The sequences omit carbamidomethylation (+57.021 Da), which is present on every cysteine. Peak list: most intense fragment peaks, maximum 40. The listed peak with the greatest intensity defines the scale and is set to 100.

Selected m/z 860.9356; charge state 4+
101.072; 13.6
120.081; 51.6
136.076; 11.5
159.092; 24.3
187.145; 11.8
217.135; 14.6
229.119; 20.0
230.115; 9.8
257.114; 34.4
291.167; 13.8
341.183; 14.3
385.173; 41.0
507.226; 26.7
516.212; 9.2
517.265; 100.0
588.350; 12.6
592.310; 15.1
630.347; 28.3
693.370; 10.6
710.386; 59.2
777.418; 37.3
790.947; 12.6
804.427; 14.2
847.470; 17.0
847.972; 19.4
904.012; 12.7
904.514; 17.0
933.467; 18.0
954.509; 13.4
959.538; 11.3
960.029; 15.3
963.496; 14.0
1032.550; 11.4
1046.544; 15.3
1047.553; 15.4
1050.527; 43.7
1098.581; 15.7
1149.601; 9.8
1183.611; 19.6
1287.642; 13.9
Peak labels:
y(3): 291.167
y(5): 517.265
y(6): 630.347
y(7): 777.418
y(8): 963.496
y(9): 1050.527
y(10): 1149.601
b(4): 341.183
b(8): 710.386
b(10): 954.509
b(13): 1287.642
int(TQ): 230.115
int(PFFD): 507.226
imm(Q): 101.072
imm(F): 120.081
imm(W): 159.092
Ranked matches:
  SPGVLAGQPFFDAIFTQLNCQVSWFLPEGSK - fairly confident, 90%
Calculated monoisotopic mass: 3439.6911 Da
Mass error: +6.4 ppm
Intensity explained: 54%
Backbone bonds with an ion: 11 of 30
Protein: Nicotinate-nucleotide pyrophosphorylase [carboxylating] (QPRT, Q15274)
Protein positions: 50-80
Taxon: Homo sapiens
Precursor neutral mass: 3439.713 Da

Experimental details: Sampled organism(s): Homo sapiens. The sample: material: cell line; strain: OVCA433. The protease here was trypsin. Fragmentation type: HCD.